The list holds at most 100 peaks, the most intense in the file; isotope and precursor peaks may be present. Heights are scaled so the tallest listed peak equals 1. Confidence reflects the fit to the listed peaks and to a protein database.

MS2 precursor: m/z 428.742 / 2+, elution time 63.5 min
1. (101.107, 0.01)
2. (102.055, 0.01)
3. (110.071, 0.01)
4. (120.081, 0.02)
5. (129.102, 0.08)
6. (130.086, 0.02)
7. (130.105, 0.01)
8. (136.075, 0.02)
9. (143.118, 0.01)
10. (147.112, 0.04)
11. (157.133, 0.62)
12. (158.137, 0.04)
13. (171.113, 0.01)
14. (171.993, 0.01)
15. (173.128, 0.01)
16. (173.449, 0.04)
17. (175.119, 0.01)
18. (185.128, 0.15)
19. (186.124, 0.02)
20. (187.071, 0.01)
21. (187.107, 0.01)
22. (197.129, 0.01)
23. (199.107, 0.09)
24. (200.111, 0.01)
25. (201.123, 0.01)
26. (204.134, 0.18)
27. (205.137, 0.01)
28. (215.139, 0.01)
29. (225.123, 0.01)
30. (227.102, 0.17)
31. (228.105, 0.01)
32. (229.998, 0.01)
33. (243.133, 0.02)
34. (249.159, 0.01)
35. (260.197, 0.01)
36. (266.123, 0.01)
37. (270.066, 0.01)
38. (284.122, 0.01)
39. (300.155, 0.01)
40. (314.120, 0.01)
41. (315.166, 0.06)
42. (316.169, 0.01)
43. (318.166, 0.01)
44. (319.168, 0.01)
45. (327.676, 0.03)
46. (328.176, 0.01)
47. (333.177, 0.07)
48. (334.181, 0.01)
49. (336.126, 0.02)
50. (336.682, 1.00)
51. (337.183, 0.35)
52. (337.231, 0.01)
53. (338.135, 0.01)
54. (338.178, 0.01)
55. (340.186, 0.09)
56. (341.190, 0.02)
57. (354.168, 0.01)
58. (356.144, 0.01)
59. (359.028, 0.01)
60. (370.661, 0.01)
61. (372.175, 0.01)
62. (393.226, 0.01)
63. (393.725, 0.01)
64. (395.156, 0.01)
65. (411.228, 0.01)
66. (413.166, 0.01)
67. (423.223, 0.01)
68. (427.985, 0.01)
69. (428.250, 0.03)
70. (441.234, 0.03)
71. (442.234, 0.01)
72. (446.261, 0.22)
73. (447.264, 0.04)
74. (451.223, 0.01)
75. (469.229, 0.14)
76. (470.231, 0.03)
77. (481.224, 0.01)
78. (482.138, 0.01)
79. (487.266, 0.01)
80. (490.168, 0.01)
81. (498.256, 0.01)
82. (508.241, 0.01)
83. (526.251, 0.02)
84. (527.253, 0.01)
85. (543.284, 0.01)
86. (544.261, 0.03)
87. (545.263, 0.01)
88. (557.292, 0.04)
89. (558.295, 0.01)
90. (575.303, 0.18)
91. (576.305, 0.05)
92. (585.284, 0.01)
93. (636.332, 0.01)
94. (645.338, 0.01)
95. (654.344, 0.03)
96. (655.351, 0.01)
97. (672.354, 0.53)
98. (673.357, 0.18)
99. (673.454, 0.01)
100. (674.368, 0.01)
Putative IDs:
1. ALPELEGK, 99%
Mods: none; Chemical formula: C38H65N9O13; Theoretical neutral mass: 855.4702 Da; Explained intensity: 91%; Bond coverage: 7 of 7; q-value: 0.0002; Protein match: DUF2291 domain-containing protein (WMQ36_02010, A0ABV1D1X2); Location: 56-63; Species: Enterocloster hominis; Observed mass: 855.469 Da
Annotated peaks:
imm K: 101.107
imm E: 102.055
y1-H2O: 129.102
y1-NH3: 130.086
y1-H2O+i: 130.105
y1: 147.112
a2: 157.133
a2+i: 158.137
b2: 185.128
y2-H2O: 186.124
internal EG: 187.071
y2-NH3: 187.107
internal PE-CO: 199.107
internal PE-CO+i: 200.111
y2: 204.134
y2+i: 205.137
internal EL-CO: 215.139
internal EL-H2O: 225.123
internal PE: 227.102
internal PE+i: 228.105
internal EL: 243.133
internal LEG: 300.155
y3-H2O: 315.166
y3-H2O+i: 316.169
y6-H2O²⁺: 327.676
y6-H2O²⁺+i: 328.176
y3: 333.177
y3+i: 334.181
y6²⁺: 336.682
y6²⁺+i: 337.183
internal LPE: 340.186
internal LPE+i: 341.190
internal ELE-H2O: 354.168
internal ELE: 372.175
y7²⁺: 393.226
y7²⁺+i: 393.725
y4-H2O: 428.250
y4: 446.261
y4+i: 447.264
internal PELE: 469.229
internal PELE+i: 470.231
internal PELEG: 526.251
internal PELEG+i: 527.253
y5-H2O: 557.292
y5-H2O+i: 558.295
y5: 575.303
y5+i: 576.305
y6-H2O: 654.344
y6-H2O+i: 655.351
y6: 672.354
y6+i: 673.357

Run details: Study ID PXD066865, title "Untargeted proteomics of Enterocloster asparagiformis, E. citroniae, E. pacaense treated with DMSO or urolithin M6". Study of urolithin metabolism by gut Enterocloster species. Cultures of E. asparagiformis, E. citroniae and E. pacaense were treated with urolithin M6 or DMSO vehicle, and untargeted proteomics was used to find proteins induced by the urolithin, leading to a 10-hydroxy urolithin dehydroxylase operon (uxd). Experimental condition: material: cell lysate; treatment: vehicle (DMSO); time: 4 h. Digest: trypsin. Recorded on Orbitrap Fusion.